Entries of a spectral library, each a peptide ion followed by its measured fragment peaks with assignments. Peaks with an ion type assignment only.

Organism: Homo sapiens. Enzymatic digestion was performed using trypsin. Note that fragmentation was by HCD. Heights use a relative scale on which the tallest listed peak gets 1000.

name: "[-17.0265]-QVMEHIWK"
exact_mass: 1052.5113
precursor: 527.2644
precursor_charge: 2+
mz_values: [84.045, 84.081, 86.097, 101.071, 102.055, 104.053, 110.072, 129.102, 130.086, 147.113, 159.091, 183.113, 223.156, 233.095, 251.150, 261.091, 267.109, 292.169, 316.166, 333.192, 342.148, 347.689, 380.192, 398.151, 422.213, 446.277, 580.255, 608.250, 693.336, 712.378, 721.336, 843.418]
intensity_values: [143, 458, 1000, 111, 130, 559, 482, 854, 342, 574, 155, 393, 116, 72, 119, 145, 70, 70, 86, 497, 119, 67, 84, 121, 174, 145, 194, 661, 67, 193, 255, 106]
label: ["a1", "imm K-NH3", "imm L/I", "imm Q", "imm E", "imm M", "imm H", "y1-H2O", "y1-NH3", "y1", "imm W", "a2", "HI-CO internal", "ME-CO internal", "HI internal", "ME internal", "EH internal", "y4^2+", "y2-NH3", "y2", "b3", "y5-H2O^2+", "EHI internal", "MEH internal", "y6^2+", "y3", "a5", "b5", "a6", "y5", "b6", "y6"]
Certainty: firm, 99%

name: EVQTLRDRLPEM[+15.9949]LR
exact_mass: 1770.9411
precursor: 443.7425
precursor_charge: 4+
mz_values: [101.071, 102.055, 175.119, 201.124, 211.108, 288.203, 339.166, 371.239, 401.221, 435.241, 438.916, 465.763, 472.598, 482.274, 515.284, 548.308, 649.353, 661.334]
intensity_values: [125, 41, 90, 142, 135, 42, 84, 37, 62, 44, 100, 45, 1000, 143, 985, 88, 35, 37]
label: ["imm Q", "a1", "y1", "a2", "b2-H2O", "y2", "b3-H2O", "y3-CH4SO", "y9^3+", "y3", "y10^3+", "y7^2+", "y11^3+", "DRLP internal", "y12^3+", "y13^3+", "y10-NH3^2+", "y5"]
Certainty: firm, 99%

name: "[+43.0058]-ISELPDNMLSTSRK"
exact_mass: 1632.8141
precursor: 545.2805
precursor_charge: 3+
mz_values: [129.102, 130.087, 147.114, 157.097, 185.093, 189.087, 201.124, 213.088, 217.082, 226.118, 230.078, 244.130, 327.129, 330.167, 355.160, 373.171, 390.247, 458.171, 468.751, 491.294, 565.786, 566.280, 571.257, 574.791, 578.327, 631.333, 691.413, 695.861, 739.370, 822.454, 936.489, 1051.515, 1131.563, 1148.573]
intensity_values: [648, 25, 55, 219, 22, 76, 65, 57, 318, 88, 44, 49, 123, 74, 86, 25, 22, 61, 68, 69, 71, 89, 62, 1000, 325, 255, 270, 54, 236, 101, 142, 143, 54, 484]
label: ["a1", "y1-NH3", "y1", "b1", "PD-CO internal", "ST internal", "LS internal", "PD internal", "SE internal", "b2-H2O", "DN internal", "b2", "PDN internal", "SEL internal", "b3-H2O", "b3", "y3", "PDNM internal", "y8^2+", "y4", "y10-H2O^2+", "y10-NH3^2+", "PDNML internal", "y10^2+", "y5", "y11^2+", "y6", "y12^2+", "y13^2+", "y7", "y8", "y9", "y10-NH3", "y10"]
Certainty: firm, 99%